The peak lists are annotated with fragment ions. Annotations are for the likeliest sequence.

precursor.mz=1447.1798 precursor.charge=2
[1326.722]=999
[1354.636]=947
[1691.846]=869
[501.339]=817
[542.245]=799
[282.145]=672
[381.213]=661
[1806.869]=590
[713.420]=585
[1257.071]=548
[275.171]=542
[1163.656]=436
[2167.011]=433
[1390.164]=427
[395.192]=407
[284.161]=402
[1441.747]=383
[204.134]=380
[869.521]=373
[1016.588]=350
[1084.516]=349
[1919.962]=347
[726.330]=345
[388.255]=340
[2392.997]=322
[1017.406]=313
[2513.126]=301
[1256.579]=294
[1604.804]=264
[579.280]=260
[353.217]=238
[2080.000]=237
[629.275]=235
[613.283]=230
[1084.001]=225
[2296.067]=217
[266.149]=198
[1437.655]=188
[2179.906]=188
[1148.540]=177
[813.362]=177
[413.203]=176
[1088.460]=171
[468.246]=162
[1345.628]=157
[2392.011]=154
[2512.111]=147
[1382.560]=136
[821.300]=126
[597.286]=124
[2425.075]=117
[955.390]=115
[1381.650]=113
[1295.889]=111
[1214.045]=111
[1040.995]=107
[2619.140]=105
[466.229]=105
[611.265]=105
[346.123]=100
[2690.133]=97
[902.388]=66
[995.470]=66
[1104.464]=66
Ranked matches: none found

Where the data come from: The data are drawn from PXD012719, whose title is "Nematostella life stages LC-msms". This sample is of Nematostella vectensis origin. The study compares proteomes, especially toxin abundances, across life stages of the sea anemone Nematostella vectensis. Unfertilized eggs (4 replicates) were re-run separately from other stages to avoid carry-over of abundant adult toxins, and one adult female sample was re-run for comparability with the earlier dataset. Enzymatic digestion was performed using trypsin. Fragmentation by HCD; spectra measured on Q Exactive.